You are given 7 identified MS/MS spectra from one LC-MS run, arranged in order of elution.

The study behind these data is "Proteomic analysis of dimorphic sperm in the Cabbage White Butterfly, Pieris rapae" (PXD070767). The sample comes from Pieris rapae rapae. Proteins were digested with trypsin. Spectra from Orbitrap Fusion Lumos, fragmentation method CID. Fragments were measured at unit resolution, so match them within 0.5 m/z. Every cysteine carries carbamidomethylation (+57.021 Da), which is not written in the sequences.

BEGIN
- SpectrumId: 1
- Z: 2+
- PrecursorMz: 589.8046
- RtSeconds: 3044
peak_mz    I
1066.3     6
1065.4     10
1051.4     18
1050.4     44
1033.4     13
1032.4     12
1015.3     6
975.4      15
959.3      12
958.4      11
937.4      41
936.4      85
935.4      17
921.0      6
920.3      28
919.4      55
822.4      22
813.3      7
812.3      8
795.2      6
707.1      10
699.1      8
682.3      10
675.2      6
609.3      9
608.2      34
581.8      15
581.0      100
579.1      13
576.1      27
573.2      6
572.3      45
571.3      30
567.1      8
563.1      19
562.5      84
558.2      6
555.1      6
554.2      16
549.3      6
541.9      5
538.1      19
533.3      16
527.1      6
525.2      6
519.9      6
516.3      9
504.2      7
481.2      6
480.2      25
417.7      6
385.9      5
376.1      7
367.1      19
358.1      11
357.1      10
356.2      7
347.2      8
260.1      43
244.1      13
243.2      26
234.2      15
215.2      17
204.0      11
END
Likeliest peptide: IEDNVQLYGK
Confidence: 0.99
Molecular formula: C52H83N13O18; Precursor neutral mass: 1177.595 Da
Annotation: y2+ (204.0) | y3+ (367.1) | y4+ (480.2) | y5+ (608.2) | y8+ (936.4) | y9+ (1065.4) | y9++ (533.3) | b2+ (243.2) | b3+ (358.1) | b5+ (571.3) | b7+ (812.3) | b8+ (975.4) | b9+ (1032.4) | y8-NH3+ (919.4) | b5-NH3+ (554.2) | b6-NH3+ (682.3) | b7-NH3+ (795.2) | b8-NH3+ (958.4) | b9-NH3+ (1015.3) | a2+ (215.2) | precursor-H2O++ (581.0) | y4+ isotope (481.2) | b5-NH3+ isotope (555.1) | y5+ isotope (609.3) | y8-NH3+ isotope (920.3) | y8+ isotope (937.4) | y9+ isotope (1066.3)

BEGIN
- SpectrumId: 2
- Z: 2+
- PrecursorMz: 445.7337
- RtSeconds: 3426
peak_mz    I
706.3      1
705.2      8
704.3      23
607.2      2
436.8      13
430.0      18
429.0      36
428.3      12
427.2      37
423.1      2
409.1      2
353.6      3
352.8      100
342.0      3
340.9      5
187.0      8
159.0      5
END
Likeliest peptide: DAPALFEK
Confidence: 0.90
Molecular formula: C41H63N9O13; Precursor neutral mass: 889.453 Da
Annotation: y3+ (423.1) | y5+ (607.2) | y6+ (704.3) | y6++ (352.8) | b2+ (187.0) | a2+ (159.0) | precursor-H2O++ (436.8) | y6+ isotope (705.2)

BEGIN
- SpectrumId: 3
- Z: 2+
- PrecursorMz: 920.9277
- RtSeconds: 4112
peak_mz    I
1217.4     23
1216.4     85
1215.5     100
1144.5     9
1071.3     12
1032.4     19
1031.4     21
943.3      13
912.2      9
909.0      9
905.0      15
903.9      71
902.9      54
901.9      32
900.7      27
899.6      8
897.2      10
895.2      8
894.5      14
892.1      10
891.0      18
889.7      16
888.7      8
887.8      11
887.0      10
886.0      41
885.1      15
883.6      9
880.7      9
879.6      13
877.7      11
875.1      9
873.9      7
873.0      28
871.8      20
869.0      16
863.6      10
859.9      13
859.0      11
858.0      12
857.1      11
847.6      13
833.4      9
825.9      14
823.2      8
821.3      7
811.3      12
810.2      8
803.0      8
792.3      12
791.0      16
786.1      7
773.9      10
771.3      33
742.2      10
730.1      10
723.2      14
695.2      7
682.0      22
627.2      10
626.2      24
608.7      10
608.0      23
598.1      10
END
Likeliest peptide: LSDYFPSPYPNENAAR
Confidence: 0.90
Molecular formula: C83H117N21O27; Precursor neutral mass: 1839.841 Da
Annotation: y7+ (771.3) | y9+ (1031.4) | y11+ (1215.5) | y14++ (821.3) | b5+ (626.2) | b6+ (723.2) | b7+ (810.2) | b7-H2O+ (792.3) | a6+ (695.2) | b5+ isotope (627.2) | y11+ isotope (1216.4)

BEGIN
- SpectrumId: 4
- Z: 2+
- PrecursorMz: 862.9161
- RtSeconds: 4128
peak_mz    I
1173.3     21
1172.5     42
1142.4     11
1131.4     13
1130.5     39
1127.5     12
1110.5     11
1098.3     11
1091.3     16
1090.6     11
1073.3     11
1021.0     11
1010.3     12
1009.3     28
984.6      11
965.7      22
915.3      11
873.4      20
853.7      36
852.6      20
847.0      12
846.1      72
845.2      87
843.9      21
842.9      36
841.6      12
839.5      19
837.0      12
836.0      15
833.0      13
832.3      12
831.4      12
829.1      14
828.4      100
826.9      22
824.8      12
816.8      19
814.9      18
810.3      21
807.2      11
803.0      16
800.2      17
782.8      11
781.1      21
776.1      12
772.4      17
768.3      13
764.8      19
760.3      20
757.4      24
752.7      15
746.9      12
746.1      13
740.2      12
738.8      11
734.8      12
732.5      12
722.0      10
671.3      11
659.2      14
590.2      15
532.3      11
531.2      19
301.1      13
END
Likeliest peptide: FCSTVGEALTQGGLER
Confidence: 0.90
Molecular formula: C72H117N21O26S; Precursor neutral mass: 1723.818 Da
Annotation: y5+ (531.2) | y6+ (659.2) | y7+ (760.3) | y8+ (873.4) | y11+ (1130.5) | b7+ (781.1) | precursor-H2O++ (853.7) | y11+ isotope (1131.4)

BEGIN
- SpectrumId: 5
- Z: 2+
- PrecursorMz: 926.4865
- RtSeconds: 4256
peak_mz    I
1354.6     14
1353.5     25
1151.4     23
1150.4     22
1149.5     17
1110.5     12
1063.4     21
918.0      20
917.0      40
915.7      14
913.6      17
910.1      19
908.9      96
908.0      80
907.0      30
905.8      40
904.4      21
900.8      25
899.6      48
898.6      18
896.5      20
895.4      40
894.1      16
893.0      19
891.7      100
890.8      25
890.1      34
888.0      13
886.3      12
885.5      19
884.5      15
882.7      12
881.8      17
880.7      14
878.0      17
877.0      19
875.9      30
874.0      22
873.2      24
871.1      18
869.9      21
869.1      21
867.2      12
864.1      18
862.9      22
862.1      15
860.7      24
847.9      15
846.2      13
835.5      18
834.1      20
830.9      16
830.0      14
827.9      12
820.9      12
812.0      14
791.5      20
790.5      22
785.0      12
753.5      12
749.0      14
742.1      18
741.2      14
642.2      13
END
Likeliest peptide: ASIVKNEGDDVTYLLSK
Confidence: 0.90
Molecular formula: C81H134N20O29; Precursor neutral mass: 1850.958 Da
Annotation: y12+ (1353.5) | y10+ or b11-H2O+ (1110.5) | precursor-H2O++ (917.0) | y12+ isotope (1354.6)

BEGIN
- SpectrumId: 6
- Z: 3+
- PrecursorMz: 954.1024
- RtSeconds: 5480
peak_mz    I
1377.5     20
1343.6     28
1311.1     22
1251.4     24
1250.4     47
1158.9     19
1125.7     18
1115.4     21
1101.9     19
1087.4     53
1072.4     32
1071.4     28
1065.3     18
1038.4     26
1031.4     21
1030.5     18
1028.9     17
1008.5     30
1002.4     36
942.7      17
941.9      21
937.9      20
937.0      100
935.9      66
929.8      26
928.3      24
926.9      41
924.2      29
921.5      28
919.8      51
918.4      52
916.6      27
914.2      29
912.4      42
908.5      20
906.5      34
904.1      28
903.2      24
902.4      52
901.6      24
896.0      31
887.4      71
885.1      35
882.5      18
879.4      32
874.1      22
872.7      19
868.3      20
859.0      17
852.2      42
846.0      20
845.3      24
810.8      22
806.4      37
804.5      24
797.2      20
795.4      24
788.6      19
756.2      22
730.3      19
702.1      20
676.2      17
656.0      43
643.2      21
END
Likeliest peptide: SGPFGCLYRPDNFVYGQGGGANNWAR
Confidence: 0.90
Molecular formula: C127H178N38O37S; Precursor neutral mass: 2859.285 Da
Annotation: y8+ (845.3) | y9+ (902.4) | y10+ (1030.5) | y11+ (1087.4) | y19++ (1071.4) | b9+ (1038.4) | b13++ (756.2) | b15++ (887.4) | b18++ (1008.5) | b20++ (1065.3) | b25++ (1343.6) | y5-NH3+ (643.2) | y12+ or b11+ (1250.4) | y9+ isotope (903.2)

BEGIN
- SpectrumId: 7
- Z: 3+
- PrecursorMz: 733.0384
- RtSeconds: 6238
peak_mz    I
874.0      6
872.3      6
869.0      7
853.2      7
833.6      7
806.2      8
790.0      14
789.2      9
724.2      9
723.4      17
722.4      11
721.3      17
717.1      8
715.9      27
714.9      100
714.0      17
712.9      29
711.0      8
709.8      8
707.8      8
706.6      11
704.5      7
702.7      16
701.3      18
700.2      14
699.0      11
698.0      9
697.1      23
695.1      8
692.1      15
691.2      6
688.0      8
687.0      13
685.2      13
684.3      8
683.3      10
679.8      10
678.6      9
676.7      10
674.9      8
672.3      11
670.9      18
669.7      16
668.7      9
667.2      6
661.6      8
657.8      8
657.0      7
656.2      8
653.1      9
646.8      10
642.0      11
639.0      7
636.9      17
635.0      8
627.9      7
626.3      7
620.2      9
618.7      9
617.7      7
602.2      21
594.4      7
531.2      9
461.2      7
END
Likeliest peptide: NVQTM[Oxidation]TYADIELTVAALAEK
Confidence: 0.90
Molecular formula: C95H157N23O34S; Precursor neutral mass: 2196.093 Da
Annotation: y5+ (531.2) | y6+ (602.2) | y7+ (701.3) | y12++ (636.9) | b6+ (691.2) | b11++ (642.0)